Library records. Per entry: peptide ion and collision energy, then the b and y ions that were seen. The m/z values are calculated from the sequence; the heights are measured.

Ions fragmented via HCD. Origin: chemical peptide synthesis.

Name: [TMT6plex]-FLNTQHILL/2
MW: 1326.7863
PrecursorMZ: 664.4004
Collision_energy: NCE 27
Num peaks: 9
245.19 10 y2
485.77 999 b6++
495.33 30 y4
542.31 749 b7++
598.85 410 b8++
604.37 10 b3
705.41 20 b4
833.47 150 b5
970.53 30 b6

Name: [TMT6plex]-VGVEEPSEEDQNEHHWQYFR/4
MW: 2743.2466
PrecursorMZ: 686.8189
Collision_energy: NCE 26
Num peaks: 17
175.12 24 y1
386.26 49 b2
485.33 317 b3
606.59 24 y13+++
614.37 487 b4
658.80 24 y9++
667.95 999 y15+++
722.83 49 y10++
743.41 828 b5
780.34 171 y11++
799.39 49 y5
844.86 219 y12++
909.38 195 y13++
927.50 24 b7
936.45 49 y6
952.90 366 y14++
1001.43 585 y15++

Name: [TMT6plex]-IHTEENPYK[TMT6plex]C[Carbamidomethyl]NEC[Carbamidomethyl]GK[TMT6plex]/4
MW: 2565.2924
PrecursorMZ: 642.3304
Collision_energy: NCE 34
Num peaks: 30
240.66 130 b2++
291.18 220 b3++
297.17 50 y3++
343.25 140 b1
355.71 360 b4++
376.28 150 y1
420.23 440 b5++
433.30 529 y2
477.25 689 b6++
480.31 340 b2
524.29 50 b9+++
525.77 120 b7++
538.61 440 y9+++
576.63 30 y10+++
581.36 100 b3
593.33 629 y3
615.65 30 b11+++
658.66 50 b12+++
677.35 529 y7++
710.40 120 b4
722.37 190 y4
758.89 250 y8++
785.94 70 b9++
807.41 999 y9++
836.41 70 y5
839.45 120 b5
864.43 160 y10++
928.96 140 y11++
953.49 270 b6
996.44 90 y6

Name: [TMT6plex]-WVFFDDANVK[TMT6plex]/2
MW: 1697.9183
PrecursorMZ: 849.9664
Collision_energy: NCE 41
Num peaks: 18
376.28 500 y1
416.25 999 b1
475.34 200 y2
515.32 519 b2
589.39 140 y3
660.42 250 y4
662.39 240 b3
775.45 120 y5
809.45 50 b4
890.48 60 y6
924.48 110 b5
1037.55 50 y7
1039.51 180 b6
1110.55 40 b7
1184.61 60 y8
1224.59 60 b8
1283.68 30 y9
1323.66 10 b9

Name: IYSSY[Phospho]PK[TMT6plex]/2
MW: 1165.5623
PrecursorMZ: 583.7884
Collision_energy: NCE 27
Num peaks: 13
277.15 270 b2
364.19 160 b3
376.28 70 y1
402.20 150 y4++
445.71 679 y5++
451.22 10 b4
473.33 999 y2
527.25 270 y6++
694.25 80 b5
716.36 120 y3
803.39 170 y4
890.42 430 y5
1053.49 20 y6

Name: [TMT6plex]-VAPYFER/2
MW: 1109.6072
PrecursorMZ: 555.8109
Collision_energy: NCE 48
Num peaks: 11
175.12 749 y1
304.16 80 y2
329.24 609 b1
400.28 999 b2
451.23 110 y3
497.33 130 b3
614.29 30 y4
660.39 220 b4
711.35 110 y5
782.38 90 y6
807.46 10 b5

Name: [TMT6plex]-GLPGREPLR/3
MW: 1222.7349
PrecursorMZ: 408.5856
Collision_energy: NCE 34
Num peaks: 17
175.12 969 y1
193.13 60 y3++
287.19 370 b1
288.20 120 y2
335.70 10 y5++
355.73 310 b5++
385.26 649 y3
400.28 999 b2
412.74 220 y7++
420.25 360 b6++
468.78 210 b7++
469.28 140 y8++
514.30 200 y4
525.32 150 b8++
554.35 170 b4
727.42 10 y6
824.47 40 y7

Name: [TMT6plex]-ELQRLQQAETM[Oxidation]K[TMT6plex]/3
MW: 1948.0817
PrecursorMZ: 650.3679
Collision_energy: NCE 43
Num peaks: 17
262.16 28 y2++
359.21 999 b1
376.28 791 y1
378.73 347 b4++
435.27 55 b5++
472.30 791 b2
499.30 250 b6++
563.33 569 b7++
598.85 583 b8++
600.36 527 b3
624.36 55 y3
663.37 402 b9++
713.90 125 b10++
756.46 125 b4
869.54 55 b5
997.60 83 b6
1325.74 28 b9

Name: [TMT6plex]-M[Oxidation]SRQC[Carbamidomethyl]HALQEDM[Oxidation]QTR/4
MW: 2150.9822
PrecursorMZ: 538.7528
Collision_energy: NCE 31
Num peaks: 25
175.12 130 y1
276.13 40 y4++
276.17 120 y2
333.65 70 y5++
349.17 280 b6+++
372.85 549 b7+++
404.23 170 y3
410.54 150 b8+++
454.72 30 b5++
462.20 40 y7++
496.24 140 b10+++
518.74 360 y8++
523.25 999 b6++
534.58 130 b11+++
551.26 180 y4
558.77 879 b7++
583.60 50 b12+++
615.31 739 b8++
666.29 270 y5
679.34 180 b9++
743.86 60 b10++
795.33 360 y6
801.37 70 b11++
923.39 230 y7
1036.47 30 y8

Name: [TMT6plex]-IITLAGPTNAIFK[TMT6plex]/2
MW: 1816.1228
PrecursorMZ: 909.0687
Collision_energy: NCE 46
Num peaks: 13
343.25 999 b1
376.28 280 y1
456.34 529 b2
523.34 310 y2
557.39 549 b3
636.43 90 y3
670.47 200 b4
707.47 40 y4
741.51 140 b5
798.53 100 b6
821.51 20 y5
1019.61 10 y7
1076.63 20 y8

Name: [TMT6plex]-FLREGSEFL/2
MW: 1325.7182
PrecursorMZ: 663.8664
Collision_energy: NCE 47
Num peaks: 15
132.10 200 y1
279.17 240 y2
377.24 999 b1
388.24 50 b4++
416.75 80 b5++
460.26 70 b6++
490.32 599 b2
524.78 120 b7++
598.32 20 b8++
646.42 30 b3
832.49 20 b5
837.41 90 y7
919.52 30 b6
950.49 50 y8
1048.56 30 b7

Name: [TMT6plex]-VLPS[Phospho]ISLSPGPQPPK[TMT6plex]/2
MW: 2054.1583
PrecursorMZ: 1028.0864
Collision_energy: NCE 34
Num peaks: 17
329.24 529 b1
376.28 450 y1
442.32 849 b2
473.33 150 y2
475.29 50 y7++
518.80 10 y8++
539.38 20 b3
570.38 999 y3
698.44 10 y4
795.49 100 y5
852.51 70 y6
949.57 460 y7
1019.57 70 b7
1036.60 140 y8
1149.68 20 y9
1236.71 50 y10
1349.80 20 y11

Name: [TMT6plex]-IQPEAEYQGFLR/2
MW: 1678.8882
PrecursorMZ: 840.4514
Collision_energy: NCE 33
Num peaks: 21
175.12 380 y1
288.20 30 y2
343.25 779 b1
435.27 20 y3
471.31 919 b2
492.29 80 y4
620.35 30 y5
697.41 150 b4
768.45 100 b5
783.41 260 y6
897.49 310 b6
912.46 30 y7
983.49 230 y8
1060.55 90 b7
1112.54 70 y9
1188.61 100 b8
1209.59 999 y10
1245.63 90 b9
1337.65 480 y11
1392.70 80 b10
1505.78 90 b11